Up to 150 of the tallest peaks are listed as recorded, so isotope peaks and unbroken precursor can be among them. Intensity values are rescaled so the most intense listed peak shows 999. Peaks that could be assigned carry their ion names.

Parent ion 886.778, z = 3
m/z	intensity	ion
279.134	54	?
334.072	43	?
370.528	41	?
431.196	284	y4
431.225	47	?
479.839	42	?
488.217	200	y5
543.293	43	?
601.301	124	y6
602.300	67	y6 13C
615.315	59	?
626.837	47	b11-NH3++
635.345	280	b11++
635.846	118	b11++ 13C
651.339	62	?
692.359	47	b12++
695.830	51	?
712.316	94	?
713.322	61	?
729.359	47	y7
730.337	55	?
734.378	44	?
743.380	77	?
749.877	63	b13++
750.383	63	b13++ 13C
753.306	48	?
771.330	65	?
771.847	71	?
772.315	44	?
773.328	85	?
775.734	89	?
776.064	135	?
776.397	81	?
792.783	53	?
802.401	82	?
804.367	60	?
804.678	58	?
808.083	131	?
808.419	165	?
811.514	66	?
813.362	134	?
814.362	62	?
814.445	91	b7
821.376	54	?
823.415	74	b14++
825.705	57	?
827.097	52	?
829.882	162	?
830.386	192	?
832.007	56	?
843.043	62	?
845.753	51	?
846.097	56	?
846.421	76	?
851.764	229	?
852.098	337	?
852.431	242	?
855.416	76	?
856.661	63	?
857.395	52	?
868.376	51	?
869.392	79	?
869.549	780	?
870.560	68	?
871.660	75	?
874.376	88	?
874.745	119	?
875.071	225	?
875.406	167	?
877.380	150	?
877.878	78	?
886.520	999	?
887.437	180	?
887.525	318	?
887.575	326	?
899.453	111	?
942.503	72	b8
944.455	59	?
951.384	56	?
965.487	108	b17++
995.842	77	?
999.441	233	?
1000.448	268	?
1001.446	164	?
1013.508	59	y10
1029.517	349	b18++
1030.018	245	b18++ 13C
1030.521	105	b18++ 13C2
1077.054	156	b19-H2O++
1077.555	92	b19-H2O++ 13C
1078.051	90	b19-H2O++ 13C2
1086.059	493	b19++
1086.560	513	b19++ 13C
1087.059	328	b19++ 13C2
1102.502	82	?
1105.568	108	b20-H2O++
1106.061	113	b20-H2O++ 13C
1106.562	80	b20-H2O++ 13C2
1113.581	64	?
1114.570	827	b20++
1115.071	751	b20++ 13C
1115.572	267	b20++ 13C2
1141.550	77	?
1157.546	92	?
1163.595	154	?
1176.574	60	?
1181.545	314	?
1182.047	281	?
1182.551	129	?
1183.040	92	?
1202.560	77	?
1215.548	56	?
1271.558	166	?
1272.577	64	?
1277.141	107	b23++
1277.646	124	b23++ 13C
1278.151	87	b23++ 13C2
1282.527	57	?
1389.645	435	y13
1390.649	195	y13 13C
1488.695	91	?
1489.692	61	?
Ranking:
* IKESWGLQDLVNDFGNLQLGPPMS - firm, 99%
Modifications: none
Monoisotopic mass: 2657.3159 Da
Bond coverage: 11 of 23
Source protein: DNA dC->dU-editing enzyme APOBEC-3 (Apobec3, Q99J72)
Measured neutral mass: 2657.312 Da
Residues the ladder does not order: I1-L7, D9-V11, G15-L17, P21-M23

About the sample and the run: The material is from Mus musculus. The sample: strain: mouse embryonic stem cells; material: nuclear extract; treatment: DSSO cross-linking; extract: anti-ARID1A immunoprecipitation, high-pH reversed-phase fractionated. Digestion of the proteins employed trypsin. Acquisition details: instrument Orbitrap Fusion Lumos, fragmentation CID.